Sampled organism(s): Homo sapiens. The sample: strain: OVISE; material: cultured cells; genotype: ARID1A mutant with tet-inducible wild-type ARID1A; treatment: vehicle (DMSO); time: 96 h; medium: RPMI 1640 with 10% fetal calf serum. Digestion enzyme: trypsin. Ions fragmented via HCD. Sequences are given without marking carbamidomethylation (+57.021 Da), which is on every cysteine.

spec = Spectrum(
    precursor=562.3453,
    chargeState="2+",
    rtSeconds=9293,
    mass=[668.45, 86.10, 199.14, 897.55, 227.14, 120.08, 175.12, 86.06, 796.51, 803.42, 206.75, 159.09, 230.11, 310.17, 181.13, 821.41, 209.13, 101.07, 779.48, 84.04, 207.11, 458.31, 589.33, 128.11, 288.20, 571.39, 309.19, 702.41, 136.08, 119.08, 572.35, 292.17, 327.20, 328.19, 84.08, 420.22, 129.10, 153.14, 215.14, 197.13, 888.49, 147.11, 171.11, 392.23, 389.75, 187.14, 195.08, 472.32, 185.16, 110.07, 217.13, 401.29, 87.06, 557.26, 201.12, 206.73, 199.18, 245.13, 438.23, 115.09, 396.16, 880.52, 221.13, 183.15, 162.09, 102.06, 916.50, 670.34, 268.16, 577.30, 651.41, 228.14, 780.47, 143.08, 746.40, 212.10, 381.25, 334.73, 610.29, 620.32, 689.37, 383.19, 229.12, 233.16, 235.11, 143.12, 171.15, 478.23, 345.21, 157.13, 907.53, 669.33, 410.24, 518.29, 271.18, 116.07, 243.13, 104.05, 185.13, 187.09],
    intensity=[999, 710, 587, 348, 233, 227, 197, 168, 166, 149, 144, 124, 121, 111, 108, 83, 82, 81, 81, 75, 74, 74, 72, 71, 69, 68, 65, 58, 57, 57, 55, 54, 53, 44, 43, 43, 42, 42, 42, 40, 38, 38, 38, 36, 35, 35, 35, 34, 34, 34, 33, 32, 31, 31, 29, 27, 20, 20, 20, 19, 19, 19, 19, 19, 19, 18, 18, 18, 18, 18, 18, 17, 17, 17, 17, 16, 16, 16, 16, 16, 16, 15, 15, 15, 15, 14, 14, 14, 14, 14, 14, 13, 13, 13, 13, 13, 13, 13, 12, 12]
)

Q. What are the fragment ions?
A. y1 +R = 175.12 | y2 +L = 288.20 | y3 +L = 401.29 | y4 +G = 458.31 | y5 +L = 571.39 | y6 +P = 668.45 | y6^2+ = 334.73 | y7 +Q = 796.51 | y8 +T = 897.55 | b2 +[Acetyl]-AL = 227.14 | b3 +T = 328.19 | y2-17 = 271.18 | y6-17 = 651.41 | y7-17 = 779.48 | y8-17 = 880.52 | b2-18 = 209.13 | b3-18 = 310.17 | b4-18 = 438.23 | a1 = 86.06 | a2 = 199.14 | int(LG-28) = 143.12 | int(LG) = 171.11 | int(LT-28) = 187.14 | int(LT-18) = 197.13 | int(TQ-18) = 212.10 | int(LT) = 215.14 | int(TQ) = 230.11 | int(PLG) = 268.16 | int(PLGL) = 381.25 | immonium Q-17 = 84.04 | immonium L/I = 86.10 | immonium Q = 101.07

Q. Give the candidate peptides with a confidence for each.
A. {"[Acetyl]-ALTQPLGLLR": "confident, 99%"}

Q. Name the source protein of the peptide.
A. Myeloid-associated differentiation marker (MYADM, Q96S97), residues 31 to 40.

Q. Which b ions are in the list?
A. b2 and b3.